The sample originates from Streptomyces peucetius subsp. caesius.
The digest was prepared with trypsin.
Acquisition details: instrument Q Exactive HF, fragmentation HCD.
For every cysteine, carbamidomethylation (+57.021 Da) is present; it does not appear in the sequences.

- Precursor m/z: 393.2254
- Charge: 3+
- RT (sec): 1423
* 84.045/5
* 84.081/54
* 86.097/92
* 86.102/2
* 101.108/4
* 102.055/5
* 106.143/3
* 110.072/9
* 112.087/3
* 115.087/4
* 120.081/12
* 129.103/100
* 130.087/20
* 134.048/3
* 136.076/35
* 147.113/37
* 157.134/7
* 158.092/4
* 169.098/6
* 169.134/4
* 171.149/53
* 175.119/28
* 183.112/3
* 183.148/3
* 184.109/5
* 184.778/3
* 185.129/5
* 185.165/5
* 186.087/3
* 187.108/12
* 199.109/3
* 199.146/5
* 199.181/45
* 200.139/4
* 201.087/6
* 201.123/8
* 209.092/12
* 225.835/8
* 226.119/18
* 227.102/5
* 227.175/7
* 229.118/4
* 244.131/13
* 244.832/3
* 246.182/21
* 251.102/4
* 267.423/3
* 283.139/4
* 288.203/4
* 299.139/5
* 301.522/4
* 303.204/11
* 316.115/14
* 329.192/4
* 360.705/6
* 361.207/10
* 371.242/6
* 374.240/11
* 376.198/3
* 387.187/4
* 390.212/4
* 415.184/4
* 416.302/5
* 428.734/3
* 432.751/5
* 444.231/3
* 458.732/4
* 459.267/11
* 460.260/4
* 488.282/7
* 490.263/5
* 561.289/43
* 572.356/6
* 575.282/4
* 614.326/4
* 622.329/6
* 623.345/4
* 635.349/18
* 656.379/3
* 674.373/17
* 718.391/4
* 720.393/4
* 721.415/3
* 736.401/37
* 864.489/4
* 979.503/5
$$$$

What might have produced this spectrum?
VVDKTFNAGVK 99%

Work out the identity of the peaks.
y1 at 147.11, y2 at 246.18, y3 at 303.20, y4 at 374.24, y5 at 488.28, y6 at 635.35, y7 at 736.40, y8 at 864.49, y8^2 at 432.75, y9^2 at 490.26, b2 at 199.15, y1-H2O at 129.10, y1-NH3 at 130.09, y7-H2O at 718.39, a2 at 171.15, K-NH3 immonium at 84.08, K immonium at 101.11, F immonium at 120.08

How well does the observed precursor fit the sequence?
Theory gives m/z 393.2240; the error is then +3.5 ppm.